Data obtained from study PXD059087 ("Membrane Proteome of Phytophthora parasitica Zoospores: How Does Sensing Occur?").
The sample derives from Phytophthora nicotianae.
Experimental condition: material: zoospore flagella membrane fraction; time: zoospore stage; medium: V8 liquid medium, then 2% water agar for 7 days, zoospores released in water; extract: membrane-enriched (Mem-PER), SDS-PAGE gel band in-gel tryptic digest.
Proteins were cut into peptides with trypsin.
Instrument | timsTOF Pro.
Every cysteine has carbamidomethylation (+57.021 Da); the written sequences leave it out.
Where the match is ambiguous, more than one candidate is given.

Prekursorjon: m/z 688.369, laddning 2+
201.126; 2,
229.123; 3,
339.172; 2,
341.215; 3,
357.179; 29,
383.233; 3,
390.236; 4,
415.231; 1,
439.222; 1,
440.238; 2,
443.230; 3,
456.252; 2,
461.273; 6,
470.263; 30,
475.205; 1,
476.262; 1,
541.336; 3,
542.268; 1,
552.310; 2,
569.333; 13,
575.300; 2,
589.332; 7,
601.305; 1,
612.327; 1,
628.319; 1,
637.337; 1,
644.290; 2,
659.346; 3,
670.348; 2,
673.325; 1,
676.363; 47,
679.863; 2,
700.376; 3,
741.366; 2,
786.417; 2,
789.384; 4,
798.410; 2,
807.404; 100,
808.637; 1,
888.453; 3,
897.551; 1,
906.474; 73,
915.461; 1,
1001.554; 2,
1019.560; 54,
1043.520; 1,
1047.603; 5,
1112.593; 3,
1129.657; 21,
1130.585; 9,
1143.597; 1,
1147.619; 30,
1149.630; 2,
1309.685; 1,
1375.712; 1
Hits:
- DIQLVMSQAGVSK (high, 99%)
Modified residues: none
Elemental formula: C58H102N16O20S
Bond coverage: 9 of 12
Precursor neutral mass: 1374.723 Da
Residues the ladder does not order: D1-I2, V11-K13
Matched peaks:
201.126; 2 a2,
229.123; 3 ?,
339.172; 2 b3-H2O,
341.215; 3 ?,
357.179; 29 b3,
383.233; 3 ?,
390.236; 4 y4,
415.231; 1 ?,
439.222; 1 ?,
440.238; 2 ?,
443.230; 3 ?,
456.252; 2 ?,
461.273; 6 y5,
470.263; 30 b4,
475.205; 1 ?,
476.262; 1 ?,
541.336; 3 a5,
542.268; 1 ?,
552.310; 2 b5-NH3,
569.333; 13 b5,
575.300; 2 ?,
589.332; 7 y6,
601.305; 1 ?,
612.327; 1 ?,
628.319; 1 ?,
637.337; 1 ?,
644.290; 2 ?,
659.346; 3 ?,
670.348; 2 ?,
673.325; 1 ?,
676.363; 47 y7,
679.863; 2 ?,
700.376; 3 b6,
741.366; 2 ?,
786.417; 2 ?,
789.384; 4 ?,
798.410; 2 ?,
807.404; 100 y8,
808.637; 1 ?,
888.453; 3 ?,
897.551; 1 ?,
906.474; 73 y9,
915.461; 1 b8,
1001.554; 2 y10-H2O,
1019.560; 54 y10,
1043.520; 1 b10,
1047.603; 5 ?,
1112.593; 3 ?,
1129.657; 21 ?,
1130.585; 9 y11-NH3,
1143.597; 1 ?,
1147.619; 30 y11,
1149.630; 2 ?,
1309.685; 1 ?,
1375.712; 1 ?